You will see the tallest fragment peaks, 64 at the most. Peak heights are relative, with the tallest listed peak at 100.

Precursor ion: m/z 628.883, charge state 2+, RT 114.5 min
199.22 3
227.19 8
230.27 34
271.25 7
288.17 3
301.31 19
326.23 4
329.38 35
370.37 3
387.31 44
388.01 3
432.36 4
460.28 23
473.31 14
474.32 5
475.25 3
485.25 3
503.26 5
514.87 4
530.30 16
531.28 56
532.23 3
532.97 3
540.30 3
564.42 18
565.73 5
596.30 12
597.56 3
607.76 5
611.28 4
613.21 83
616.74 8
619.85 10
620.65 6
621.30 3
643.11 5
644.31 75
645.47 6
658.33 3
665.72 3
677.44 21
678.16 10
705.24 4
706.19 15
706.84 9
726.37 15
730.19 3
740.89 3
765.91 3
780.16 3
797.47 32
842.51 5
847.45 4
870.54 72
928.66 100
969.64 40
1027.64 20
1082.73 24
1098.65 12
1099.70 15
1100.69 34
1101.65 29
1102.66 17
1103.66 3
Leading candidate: (+229.16)-VMALPEVIR
ID confidence: 99%
Other contenders: none in contention
Formula: C54[13C]4H102N13[15N]O14S; Calculated mass: 1255.7525 Da; Matched intensity: 65%; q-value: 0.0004; Taxon: Paratrimastix pyriformis; Residues whose order the peaks leave open: P5-E6
Peak assignments: 271.25 = y(2)-NH3, 288.17 = y(2), 301.31 = a(1), 329.38 = b(1), 370.37 = y(3)-NH3, 387.31 = y(3), 432.36 = a(2), 460.28 = b(2), 503.26 = a(3), 531.28 = b(3), 532.23 = b(3) 13C, 596.30 = y(5)-NH3, 613.21 = y(5), 619.85 = parent-H2O++, 644.31 = b(4), 645.47 = b(4) 13C, 726.37 = y(6), 797.47 = y(7), 842.51 = a(6), 870.54 = b(6), 928.66 = y(8), 969.64 = b(7), 1082.73 = b(8)

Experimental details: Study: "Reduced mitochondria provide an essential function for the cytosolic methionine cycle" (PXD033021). Sample species: Paratrimastix pyriformis. Recorded for this sample: material: cells; tmt channels: differential centrifugation subcellular fractions (LOPIT). Proteolysis was carried out with trypsin. Instrument and fragmentation method: Orbitrap Fusion, CID. Fragment masses are of low resolution, good to about 0.5 m/z.